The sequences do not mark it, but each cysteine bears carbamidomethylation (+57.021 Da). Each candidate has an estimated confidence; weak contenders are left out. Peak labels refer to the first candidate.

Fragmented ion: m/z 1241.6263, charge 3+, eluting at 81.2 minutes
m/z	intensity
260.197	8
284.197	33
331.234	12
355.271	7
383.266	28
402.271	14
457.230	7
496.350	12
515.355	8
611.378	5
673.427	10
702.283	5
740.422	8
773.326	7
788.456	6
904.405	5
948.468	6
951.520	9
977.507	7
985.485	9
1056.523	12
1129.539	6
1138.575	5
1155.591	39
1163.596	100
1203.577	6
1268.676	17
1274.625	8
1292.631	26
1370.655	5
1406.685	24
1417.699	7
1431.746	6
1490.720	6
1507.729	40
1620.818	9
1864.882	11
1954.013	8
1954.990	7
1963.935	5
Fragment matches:
  260.197 y2
  331.234 y3
  402.271 y4
  515.355 y5
  673.427 y7
  788.456 y8
  951.520 y9
  1163.596 y11
  1292.631 y12
  1406.685 y13
  1507.729 y14
  1620.818 y15
  1864.882 y17
  284.197 b3
  383.266 b4
  496.350 b5
  611.378 b6
  740.422 b7
  1056.523 b10
  1155.591 b11
  1268.676 b12
  1431.746 b13
  1274.625 y12-H2O
  1138.575 b11-NH3
  355.271 a4
  457.230 int VLDE
Possible sequences: {"AVIVLDESDNVIYSQLVDEITNEPDYDSALAALK": "confident"}
Modifications: none
Monoisotopic mass: 3721.8462 Da
Error: +2.9 ppm
Backbone bonds with an ion: 22 of 33
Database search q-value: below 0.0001
From protein: Thiol peroxidase (tpx, A0A6L9JIW6)
Position in protein: 134-167
Taxon: Photorhabdus laumondii
Measured neutral mass: 3721.857 Da

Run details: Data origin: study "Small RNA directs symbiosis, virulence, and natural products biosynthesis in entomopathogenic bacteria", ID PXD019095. Origin (species): Photorhabdus laumondii. Protease: trypsin. For these measurements the instrument was Q Exactive.